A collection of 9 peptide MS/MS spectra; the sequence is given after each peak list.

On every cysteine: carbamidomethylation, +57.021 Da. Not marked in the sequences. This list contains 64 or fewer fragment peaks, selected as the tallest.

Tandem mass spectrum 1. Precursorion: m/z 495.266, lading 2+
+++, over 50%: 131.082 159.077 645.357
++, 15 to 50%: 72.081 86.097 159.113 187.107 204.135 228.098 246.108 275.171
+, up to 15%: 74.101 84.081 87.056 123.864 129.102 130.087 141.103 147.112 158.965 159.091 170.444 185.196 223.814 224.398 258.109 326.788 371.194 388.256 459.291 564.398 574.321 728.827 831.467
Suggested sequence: SASVADALAGK (confidence 0.99)
Backbone bonds with an ion: 9 of 10
Order taken from the database: S1-A2
Identified fragments: a2 at 131.08 | b2 at 159.08 | y7 at 645.36 | b3-H2O at 228.10 | y3 at 275.17 | imm V at 72.08 | imm L/I at 86.10 | y2 at 204.14 | b3 at 246.11 | y2-NH3 at 187.11 | y9 at 831.47 | y6 at 574.32 | y5 at 459.29 | ADA internal at 258.11 | ADAL internal at 371.19 | y1-NH3 at 130.09 | y1-H2O at 129.10 | y1 at 147.11 | imm K-NH3 at 84.08 | y4 at 388.26

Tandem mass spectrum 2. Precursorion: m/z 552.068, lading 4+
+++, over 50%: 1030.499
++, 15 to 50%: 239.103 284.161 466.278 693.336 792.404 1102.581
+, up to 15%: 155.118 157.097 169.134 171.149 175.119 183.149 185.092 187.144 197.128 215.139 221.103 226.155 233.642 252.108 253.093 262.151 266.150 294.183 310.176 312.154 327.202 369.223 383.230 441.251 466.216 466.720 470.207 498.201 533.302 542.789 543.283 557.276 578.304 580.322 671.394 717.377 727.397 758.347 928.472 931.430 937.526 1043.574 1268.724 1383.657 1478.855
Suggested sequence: SPVVKDTPLPKPTKHNPPPR (confidence 0.99)
Backbone bonds with an ion: 11 of 19
Order taken from the database: S1-P2, K5-T7, P8-L9, P10-K11, P12-K14
Identified fragments: y4 at 466.28 | b3 at 284.16 | y9 at 1043.57 | y1 at 175.12 | y5 at 580.32 | b2 at 185.09 | a2 at 157.10 | y6 at 717.38 | y11 at 1268.72 | y3 at 369.22 | PTKHN internal at 578.30 | b7 at 727.40 | KPT internal at 327.20 | b3-H2O at 266.15 | b4 at 383.23 | y4++ at 233.64 | b9 at 937.53 | y13 at 1478.86

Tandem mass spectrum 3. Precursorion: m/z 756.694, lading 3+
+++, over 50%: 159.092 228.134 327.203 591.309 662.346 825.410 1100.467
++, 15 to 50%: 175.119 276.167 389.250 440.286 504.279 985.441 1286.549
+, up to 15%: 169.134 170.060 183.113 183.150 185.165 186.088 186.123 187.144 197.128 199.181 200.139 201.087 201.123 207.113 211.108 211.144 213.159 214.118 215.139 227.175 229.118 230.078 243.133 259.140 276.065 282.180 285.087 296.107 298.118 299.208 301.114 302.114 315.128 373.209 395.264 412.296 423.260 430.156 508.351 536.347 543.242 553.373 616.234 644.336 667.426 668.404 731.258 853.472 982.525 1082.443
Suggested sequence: LNVLLDGGAEWDCYASDITR (confidence 0.99)
Backbone bonds with an ion: 16 of 19
Order taken from the database: L1-N2, G7-A9
Identified fragments: y6 at 662.35 | y5 at 591.31 | b2 at 228.13 | b3 at 327.20 | y7 at 825.41 | imm W at 159.09 | y9 at 1100.47 | y8 at 985.44 | y3 at 389.25 | b4 at 440.29 | y10 at 1286.55 | y1 at 175.12 | y2 at 276.17 | y4 at 504.28 | WD internal at 302.11 | DGG internal at 230.08 | VL-CO internal at 185.17 | b10 at 982.53 | b5 at 553.37 | b2-NH3 at 211.11 | DGGA internal at 301.11 | VL internal at 213.16 | b9 at 853.47 | y2-NH3 at 259.14 | y3-H2O++ at 186.12 | NV internal at 214.12 | LL internal at 227.18 | GGAE internal at 315.13 | LL-CO internal at 199.18 | DC internal at 276.07 | AE internal at 201.09 | a3 at 299.21 | b4-NH3 at 423.26 | IT-CO internal at 187.14 | b6 at 668.40 | a2 at 200.14 | GGA internal at 186.09 | IT internal at 215.14 | LD internal at 229.12 | y6-H2O at 644.34 | LD-CO internal at 201.12 | IT-H2O internal at 197.13 | b5-NH3 at 536.35

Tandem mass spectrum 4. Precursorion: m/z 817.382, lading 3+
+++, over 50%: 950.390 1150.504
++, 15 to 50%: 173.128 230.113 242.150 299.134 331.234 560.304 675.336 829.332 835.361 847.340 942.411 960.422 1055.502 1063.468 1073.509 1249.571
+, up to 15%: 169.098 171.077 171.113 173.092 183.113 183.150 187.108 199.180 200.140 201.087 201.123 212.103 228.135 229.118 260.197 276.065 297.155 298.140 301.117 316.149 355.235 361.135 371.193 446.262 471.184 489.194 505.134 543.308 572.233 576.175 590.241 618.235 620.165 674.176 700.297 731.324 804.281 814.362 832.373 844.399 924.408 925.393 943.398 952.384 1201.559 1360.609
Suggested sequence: GATSGDTQELLQVSLDCDNDAIK (confidence 0.99)
Backbone bonds with an ion: 16 of 22
Protein: Histidine biosynthesis trifunctional protein (BJF96_g810, A0A2J8CGL9)
Protein's organism: Verticillium dahliae
Order taken from the database: G1-T3, S4-D6, Q8-E9, I22-K23
Identified fragments: y10 at 1150.50 | y8 at 950.39 | y7 at 835.36 | y9 at 1063.47 | LQ internal at 242.15 | y11 at 1249.57 | b10 at 960.42 | SL-CO internal at 173.13 | y5 at 560.30 | b9 at 847.34 | b10-H2O at 942.41 | b9-H2O at 829.33 | b11-H2O at 1055.50 | b11 at 1073.51 | y3 at 331.23 | b3 at 230.11 | b4-H2O at 299.13 | y6 at 675.34 | AT internal at 173.09 | b10-NH3 at 943.40 | SL internal at 201.12 | QV-CO internal at 200.14 | y4 at 446.26 | y2 at 260.20 | QV internal at 228.14 | SL-H2O internal at 183.11 | b3-H2O at 212.10 | DC internal at 276.07 | QEL internal at 371.19 | SLD-H2O internal at 298.14 | DCDN internal at 505.13 | b7 at 590.24 | TSGD internal at 361.14 | VS-H2O internal at 169.10 | b7-H2O at 572.23 | b6 at 489.19 | LD internal at 229.12 | LLQ internal at 355.24 | b6-H2O at 471.18 | b12 at 1201.56 | y12-NH3 at 1360.61 | VS internal at 187.11 | SLD internal at 316.15

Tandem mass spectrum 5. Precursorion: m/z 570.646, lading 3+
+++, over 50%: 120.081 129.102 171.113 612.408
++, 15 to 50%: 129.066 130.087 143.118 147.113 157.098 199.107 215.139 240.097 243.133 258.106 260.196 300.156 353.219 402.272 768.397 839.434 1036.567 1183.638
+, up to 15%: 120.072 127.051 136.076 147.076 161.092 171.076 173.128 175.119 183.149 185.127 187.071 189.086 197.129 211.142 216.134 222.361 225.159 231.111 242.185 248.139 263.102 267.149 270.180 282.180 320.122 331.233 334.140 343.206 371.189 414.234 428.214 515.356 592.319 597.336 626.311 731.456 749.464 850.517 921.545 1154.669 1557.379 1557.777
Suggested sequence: VGLEQFDATHPIAALK (confidence 0.99)
Backbone bonds with an ion: 13 of 15
Protein: Homoserine dehydrogenase (BJF96_g3036, A0A2J8CAD4)
Protein's organism: Verticillium dahliae
Order taken from the database: V1-G2, E4-Q5
Identified fragments: imm F at 120.08 | y6 at 612.41 | a2 at 129.10 | GL internal at 171.11 | GL-CO internal at 143.12 | y1 at 147.11 | y1-NH3 at 130.09 | y10 at 1036.57 | EQ-H2O internal at 240.10 | PIAA internal at 353.22 | b2 at 157.10 | EQ internal at 258.11 | GLE internal at 300.16 | y11 at 1183.64 | y2 at 260.20 | y4 at 402.27 | LE-CO internal at 215.14 | LE internal at 243.13 | y7 at 749.46 | y3 at 331.23 | y8 at 850.52 | b3 at 270.18 | PIA internal at 282.18 | FD internal at 263.10 | y9 at 921.55 | LEQ internal at 371.19 | FDA internal at 334.14 | PI-CO internal at 183.15 | DA internal at 187.07 | y11++ at 592.32 | a3 at 242.19 | PI internal at 211.14 | GLEQ internal at 428.21 | IA internal at 185.13 | y5 at 515.36

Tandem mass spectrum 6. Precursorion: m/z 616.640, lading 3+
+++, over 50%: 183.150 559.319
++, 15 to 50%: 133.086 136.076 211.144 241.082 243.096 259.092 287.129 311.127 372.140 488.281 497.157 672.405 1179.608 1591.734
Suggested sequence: [Acetyl]-AEESPISYEQLAAIER (confidence 0.90)
Backbone bonds with an ion: 6 of 15
Protein: Nap family protein (BJF96_g1478, A0A2J8F2Q3)
Protein's organism: Verticillium dahliae
Order taken from the database: A1-E2, S4-I6, S7-Q10, A13-R16
Identified fragments: y5 at 559.32 | PI-CO internal at 183.15 | b3 at 372.14 | EE internal at 259.09 | y10 at 1179.61 | imm Y at 136.08 | EE-H2O internal at 241.08 | PI internal at 211.14 | b2 at 243.10 | y6 at 672.41 | y4 at 488.28

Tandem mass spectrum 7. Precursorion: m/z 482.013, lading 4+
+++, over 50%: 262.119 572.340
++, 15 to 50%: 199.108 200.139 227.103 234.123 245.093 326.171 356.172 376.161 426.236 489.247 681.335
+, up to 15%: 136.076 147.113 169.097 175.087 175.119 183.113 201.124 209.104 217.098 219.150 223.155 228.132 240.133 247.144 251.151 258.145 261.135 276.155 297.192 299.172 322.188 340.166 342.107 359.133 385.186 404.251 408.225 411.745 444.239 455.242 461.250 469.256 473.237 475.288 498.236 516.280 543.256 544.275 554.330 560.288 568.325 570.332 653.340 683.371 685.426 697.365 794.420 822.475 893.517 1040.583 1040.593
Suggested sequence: NFNLAPEVFAHIPAKEK (confidence 0.99)
Backbone bonds with an ion: 14 of 16
Protein: Cupin type-1 domain-containing protein (BJF96_g6168, A0A2J8DTG0)
Protein's organism: Verticillium dahliae
Order taken from the database: N1-F2, P6-E7
Identified fragments: y5 at 572.34 | b2 at 262.12 | b3 at 376.16 | PEVFAH internal at 681.34 | PE internal at 227.10 | b4 at 489.25 | PEV internal at 326.17 | PAKE internal at 426.24 | FAH internal at 356.17 | PE-CO internal at 199.11 | a2 at 234.12 | b2-NH3 at 245.09 | AK internal at 200.14 | PAK internal at 297.19 | y6 at 685.43 | y2-H2O at 258.15 | y2 at 276.16 | PEVFA internal at 544.28 | NL internal at 228.13 | y8 at 893.52 | y12++ at 683.37 | b3-NH3 at 359.13 | y1 at 147.11 | y3 at 404.25 | y7 at 822.48 | AH internal at 209.10 | y5-H2O at 554.33 | b5 at 560.29 | AHI internal at 322.19 | y9 at 1040.59 | HI internal at 251.15 | HI-CO internal at 223.16 | a4 at 461.25 | AP internal at 169.10 | VF-CO internal at 219.15 | VFAH internal at 455.24 | PEVF internal at 473.24 | FAHI internal at 469.26 | y10++ at 570.33 | NLA internal at 299.17 | VF internal at 247.14 | y7++ at 411.75 | b5-NH3 at 543.26 | y4 at 475.29

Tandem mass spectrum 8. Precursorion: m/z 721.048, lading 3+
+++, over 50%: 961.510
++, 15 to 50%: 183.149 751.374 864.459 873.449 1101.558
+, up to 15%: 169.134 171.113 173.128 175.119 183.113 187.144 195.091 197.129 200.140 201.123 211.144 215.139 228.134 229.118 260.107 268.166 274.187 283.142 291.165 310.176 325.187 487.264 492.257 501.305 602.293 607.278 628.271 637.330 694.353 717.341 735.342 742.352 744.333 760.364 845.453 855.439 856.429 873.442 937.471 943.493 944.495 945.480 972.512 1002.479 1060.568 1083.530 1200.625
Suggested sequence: KVCVDGTIVEVPLGGSFEVR (confidence 0.99)
Backbone bonds with an ion: 13 of 19
Order taken from the database: K1-V4, G6-T7, S16-E18
Identified fragments: y9 at 961.51 | y7 at 751.37 | b8 at 873.45 | b10 at 1101.56 | y8 at 864.46 | b7 at 760.36 | y2 at 274.19 | b9 at 972.51 | y6 at 694.35 | VE internal at 229.12 | b2-NH3 at 211.14 | b7-H2O at 742.35 | y1 at 175.12 | b8-H2O at 855.44 | b11 at 1200.63 | VE-CO internal at 201.12 | b4 at 487.26 | b5 at 602.29 | PLG internal at 268.17 | y10 at 1060.57 | y9-H2O at 943.49 | TI internal at 215.14 | b8-NH3 at 856.43 | PLGG internal at 325.19 | VP internal at 197.13 | TI-CO internal at 187.14 | VP-CO internal at 169.13 | a8 at 845.45 | y5 at 637.33 | LGG internal at 228.13 | LG internal at 171.11 | VC internal at 260.11

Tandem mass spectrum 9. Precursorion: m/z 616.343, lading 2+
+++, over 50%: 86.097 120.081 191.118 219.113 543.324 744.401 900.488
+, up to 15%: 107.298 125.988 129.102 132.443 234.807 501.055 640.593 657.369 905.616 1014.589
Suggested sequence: FALGVSNPSALR (confidence 0.90)
Backbone bonds with an ion: 5 of 11
Protein: Cell division control protein 48 (BJF96_g9658, A0A2J8CQ02)
Protein's organism: Verticillium dahliae
Order taken from the database: F1-A2, G4-V5, P8-R12
Identified fragments: b2 at 219.11 | imm F at 120.08 | imm L/I at 86.10 | y9 at 900.49 | y7 at 744.40 | a2 at 191.12 | y5 at 543.32 | y6 at 657.37

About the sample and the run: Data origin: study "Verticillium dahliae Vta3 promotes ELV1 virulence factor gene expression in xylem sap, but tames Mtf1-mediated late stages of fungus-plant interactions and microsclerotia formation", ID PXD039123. Species of origin: Verticillium dahliae JR2. Mycelium grown 5 days in potato dextrose medium; protein extraction, GFP-Trap agarose pull-down, chloroform-methanol extraction, trypsin digest with RapiGest, StageTip cleanup; nanoLC-MS/MS on Q Exactive HF (HCD), MaxQuant/Perseus label-free analysis. Digestion was done with trypsin. Instrument: Q Exactive HF. Multiply charged fragments may be listed at their singly charged m/z, since the data were charge-deconvoluted.